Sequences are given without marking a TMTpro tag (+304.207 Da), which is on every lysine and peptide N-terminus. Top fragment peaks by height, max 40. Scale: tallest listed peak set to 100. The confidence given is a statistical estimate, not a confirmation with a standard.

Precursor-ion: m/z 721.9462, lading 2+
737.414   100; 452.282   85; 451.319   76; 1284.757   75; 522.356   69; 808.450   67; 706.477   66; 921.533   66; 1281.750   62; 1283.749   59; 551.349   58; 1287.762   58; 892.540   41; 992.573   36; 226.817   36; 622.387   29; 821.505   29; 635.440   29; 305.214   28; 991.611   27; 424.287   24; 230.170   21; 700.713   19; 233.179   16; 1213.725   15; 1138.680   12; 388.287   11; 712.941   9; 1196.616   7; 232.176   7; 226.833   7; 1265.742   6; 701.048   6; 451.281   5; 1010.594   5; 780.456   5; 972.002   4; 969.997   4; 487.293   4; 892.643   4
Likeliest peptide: FVADALAK
Reliability: 0.99
Monoisotopic mass: 1441.8790 Da
Bonds covered: 7 of 7
Peak labels:
| m/z | ion |
|---|---|
| 451.319 | y1 |
| 522.356 | y2 |
| 635.440 | y3 |
| 706.477 | y4 |
| 821.505 | y5 |
| 892.540 | y6 |
| 991.611 | y7 |
| 452.282 | b1 |
| 551.349 | b2 |
| 622.387 | b3 |
| 737.414 | b4 |
| 808.450 | b5 |
| 921.533 | b6 |
| 992.573 | b7 |
| 424.287 | a1 |
| 780.456 | a5 |
| 712.941 | precursor-H2O^2 |
| 305.214 | tag ion |

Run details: The digestion used trypsin. MS/MS acquired on Orbitrap Fusion Lumos.